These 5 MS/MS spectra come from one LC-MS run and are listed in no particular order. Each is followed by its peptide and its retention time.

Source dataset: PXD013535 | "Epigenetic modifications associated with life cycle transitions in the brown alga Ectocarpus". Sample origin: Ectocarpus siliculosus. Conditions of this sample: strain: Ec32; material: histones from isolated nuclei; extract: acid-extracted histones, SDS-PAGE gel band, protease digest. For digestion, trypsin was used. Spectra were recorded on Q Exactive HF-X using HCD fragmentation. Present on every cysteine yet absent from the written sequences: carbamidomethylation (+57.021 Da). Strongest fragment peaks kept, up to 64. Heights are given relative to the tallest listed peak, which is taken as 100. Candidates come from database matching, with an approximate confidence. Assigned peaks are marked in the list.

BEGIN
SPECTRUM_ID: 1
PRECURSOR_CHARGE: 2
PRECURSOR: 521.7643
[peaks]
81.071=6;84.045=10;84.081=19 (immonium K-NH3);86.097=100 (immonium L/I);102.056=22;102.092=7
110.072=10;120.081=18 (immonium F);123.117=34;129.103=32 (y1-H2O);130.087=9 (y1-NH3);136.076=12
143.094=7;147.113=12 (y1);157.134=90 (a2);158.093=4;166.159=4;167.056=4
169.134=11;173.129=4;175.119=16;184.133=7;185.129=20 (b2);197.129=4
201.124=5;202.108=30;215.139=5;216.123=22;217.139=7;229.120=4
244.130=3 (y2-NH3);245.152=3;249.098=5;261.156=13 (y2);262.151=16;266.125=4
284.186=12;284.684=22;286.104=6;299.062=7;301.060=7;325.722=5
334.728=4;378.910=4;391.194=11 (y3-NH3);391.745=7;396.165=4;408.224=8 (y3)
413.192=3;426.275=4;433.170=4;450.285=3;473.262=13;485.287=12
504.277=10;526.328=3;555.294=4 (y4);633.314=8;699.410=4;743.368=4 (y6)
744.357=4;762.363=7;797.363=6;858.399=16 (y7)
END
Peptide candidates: {"AIDSTFFNK": "99%"}
Eluted at 52.3 min

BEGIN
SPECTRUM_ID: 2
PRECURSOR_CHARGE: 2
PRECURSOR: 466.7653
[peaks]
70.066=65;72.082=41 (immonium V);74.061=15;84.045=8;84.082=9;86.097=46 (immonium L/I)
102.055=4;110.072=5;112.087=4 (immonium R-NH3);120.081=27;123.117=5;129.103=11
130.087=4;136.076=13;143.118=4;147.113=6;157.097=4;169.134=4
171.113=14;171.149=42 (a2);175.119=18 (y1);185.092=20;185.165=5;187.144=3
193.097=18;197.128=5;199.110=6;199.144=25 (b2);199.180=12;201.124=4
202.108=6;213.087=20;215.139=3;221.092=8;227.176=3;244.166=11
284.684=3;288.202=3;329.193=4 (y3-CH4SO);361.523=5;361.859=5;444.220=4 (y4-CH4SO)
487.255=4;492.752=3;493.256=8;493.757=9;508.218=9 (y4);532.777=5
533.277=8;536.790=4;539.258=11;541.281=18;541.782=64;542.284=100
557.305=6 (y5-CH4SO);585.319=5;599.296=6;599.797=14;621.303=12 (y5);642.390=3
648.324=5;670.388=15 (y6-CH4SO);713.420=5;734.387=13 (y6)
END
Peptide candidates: {"VVLLDM(+15.99)AR": "99%"}
Eluted at 45.1 min

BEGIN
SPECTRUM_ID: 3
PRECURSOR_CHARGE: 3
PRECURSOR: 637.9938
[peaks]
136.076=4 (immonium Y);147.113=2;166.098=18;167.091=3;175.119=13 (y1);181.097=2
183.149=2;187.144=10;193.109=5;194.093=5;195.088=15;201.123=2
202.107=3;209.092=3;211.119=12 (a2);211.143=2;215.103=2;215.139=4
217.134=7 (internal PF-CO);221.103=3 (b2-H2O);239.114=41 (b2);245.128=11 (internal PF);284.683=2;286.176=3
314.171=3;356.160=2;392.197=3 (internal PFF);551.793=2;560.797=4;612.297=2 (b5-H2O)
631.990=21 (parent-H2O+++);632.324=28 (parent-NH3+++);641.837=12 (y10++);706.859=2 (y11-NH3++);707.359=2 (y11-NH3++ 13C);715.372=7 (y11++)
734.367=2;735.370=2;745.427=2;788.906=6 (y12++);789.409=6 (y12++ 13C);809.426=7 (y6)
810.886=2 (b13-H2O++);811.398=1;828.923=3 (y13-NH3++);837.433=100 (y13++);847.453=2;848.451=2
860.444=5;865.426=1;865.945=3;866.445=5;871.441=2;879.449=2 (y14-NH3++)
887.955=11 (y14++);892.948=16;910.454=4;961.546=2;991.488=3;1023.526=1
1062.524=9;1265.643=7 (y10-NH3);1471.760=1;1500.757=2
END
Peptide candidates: {"HTPFFPGYRPQFYVR": "99%"}
Eluted at 57.9 min

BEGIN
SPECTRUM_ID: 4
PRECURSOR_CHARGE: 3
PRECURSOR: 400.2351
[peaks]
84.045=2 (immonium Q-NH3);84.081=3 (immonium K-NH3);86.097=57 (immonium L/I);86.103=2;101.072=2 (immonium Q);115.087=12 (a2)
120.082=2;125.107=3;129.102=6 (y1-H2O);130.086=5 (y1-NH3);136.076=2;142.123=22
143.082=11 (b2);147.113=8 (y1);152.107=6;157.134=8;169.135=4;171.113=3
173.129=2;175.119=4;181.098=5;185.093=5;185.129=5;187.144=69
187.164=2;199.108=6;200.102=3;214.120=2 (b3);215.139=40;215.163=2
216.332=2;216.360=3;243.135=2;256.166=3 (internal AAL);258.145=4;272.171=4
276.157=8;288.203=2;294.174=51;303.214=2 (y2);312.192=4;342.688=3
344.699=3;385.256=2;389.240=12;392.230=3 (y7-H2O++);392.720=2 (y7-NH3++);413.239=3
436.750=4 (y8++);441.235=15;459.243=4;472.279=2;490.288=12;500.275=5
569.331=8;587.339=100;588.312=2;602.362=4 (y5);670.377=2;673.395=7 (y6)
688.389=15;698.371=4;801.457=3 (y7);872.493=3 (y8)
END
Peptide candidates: {"AAALAQAAIDRK": "99%"}
Eluted at 29.9 min

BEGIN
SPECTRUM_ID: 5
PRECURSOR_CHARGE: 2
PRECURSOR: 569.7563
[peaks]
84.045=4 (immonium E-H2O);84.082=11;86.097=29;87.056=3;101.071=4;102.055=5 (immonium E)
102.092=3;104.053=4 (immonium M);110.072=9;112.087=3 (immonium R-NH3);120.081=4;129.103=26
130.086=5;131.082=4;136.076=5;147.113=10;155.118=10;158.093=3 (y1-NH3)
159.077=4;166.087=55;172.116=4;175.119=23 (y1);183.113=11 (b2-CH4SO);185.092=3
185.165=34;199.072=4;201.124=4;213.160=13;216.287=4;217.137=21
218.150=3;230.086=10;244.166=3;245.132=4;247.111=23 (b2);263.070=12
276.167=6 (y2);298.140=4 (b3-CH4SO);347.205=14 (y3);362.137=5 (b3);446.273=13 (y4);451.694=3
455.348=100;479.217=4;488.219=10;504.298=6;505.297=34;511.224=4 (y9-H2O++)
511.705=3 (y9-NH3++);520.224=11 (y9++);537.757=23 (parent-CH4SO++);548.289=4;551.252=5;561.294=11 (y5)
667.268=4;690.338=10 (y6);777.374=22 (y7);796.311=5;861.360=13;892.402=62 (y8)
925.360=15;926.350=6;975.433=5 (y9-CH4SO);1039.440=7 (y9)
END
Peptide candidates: {"VM(+15.99)DSEDVATR": "99%"}
Eluted at 23.5 min